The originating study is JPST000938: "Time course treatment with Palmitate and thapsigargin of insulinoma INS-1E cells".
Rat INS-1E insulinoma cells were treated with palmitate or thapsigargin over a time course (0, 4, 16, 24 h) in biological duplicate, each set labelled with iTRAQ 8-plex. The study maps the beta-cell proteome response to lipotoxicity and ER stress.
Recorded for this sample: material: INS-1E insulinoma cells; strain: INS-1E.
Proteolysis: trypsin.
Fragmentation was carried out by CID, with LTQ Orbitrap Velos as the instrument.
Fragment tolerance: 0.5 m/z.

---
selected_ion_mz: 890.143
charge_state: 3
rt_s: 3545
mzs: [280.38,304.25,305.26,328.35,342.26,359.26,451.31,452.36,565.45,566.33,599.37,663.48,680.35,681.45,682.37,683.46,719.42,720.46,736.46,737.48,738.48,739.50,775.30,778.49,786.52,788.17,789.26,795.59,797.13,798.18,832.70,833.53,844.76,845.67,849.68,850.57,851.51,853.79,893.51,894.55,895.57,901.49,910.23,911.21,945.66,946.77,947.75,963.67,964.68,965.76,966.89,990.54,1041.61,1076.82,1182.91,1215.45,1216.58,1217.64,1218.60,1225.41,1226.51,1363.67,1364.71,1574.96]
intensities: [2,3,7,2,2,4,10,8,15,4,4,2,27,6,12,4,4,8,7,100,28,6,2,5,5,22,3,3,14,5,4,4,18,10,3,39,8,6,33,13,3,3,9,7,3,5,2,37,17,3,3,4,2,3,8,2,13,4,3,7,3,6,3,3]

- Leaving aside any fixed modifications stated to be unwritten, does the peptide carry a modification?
  Yes (an iTRAQ 8-plex tag on the N-terminus and an iTRAQ 8-plex tag on K17).

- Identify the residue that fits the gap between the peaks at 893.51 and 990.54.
  With a residue mass of 97.05, proline (P) matches the gap of 97.03.

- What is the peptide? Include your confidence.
  (itraq8)-FYYDPPEFQTIIIGDNK(itraq8) (0.99)

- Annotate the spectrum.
  737.48 y(4)
850.57 y(5)
963.67 y(6)
893.51 b(4)
738.48 y(4) 13C
680.35 y(3)
788.17 b(10)-H2O^2+
844.76 b(11)-H2O^2+
964.68 y(6) 13C
565.45 y(2)
797.13 b(10)^2+
894.55 b(4) 13C
1216.58 b(7)
682.37 b(8)^2+
451.31 y(1)
910.23 b(12)^2+
851.51 y(5) 13C
720.46 y(4)-NH3
1363.67 b(8)
681.45 y(3) 13C
778.49 b(3)
833.53 y(5)-NH3
1217.64 b(7) 13C
566.33 y(2) 13C
719.42 y(4)-H2O
990.54 b(5)
945.66 y(6)-H2O
1364.71 b(8) 13C
1076.82 y(7)
663.48 y(3)-NH3

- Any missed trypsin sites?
  No.

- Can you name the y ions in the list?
  y1, y2, y3, y4, y5, y6 and y7.

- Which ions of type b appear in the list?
  b3, b4, b5, b7, b8, b10 and b12.

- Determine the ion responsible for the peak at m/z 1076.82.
  Ion: y(7). m/z: 1076.82. Corresponds to the last 7 residues (IIIGDNK), charge 1+.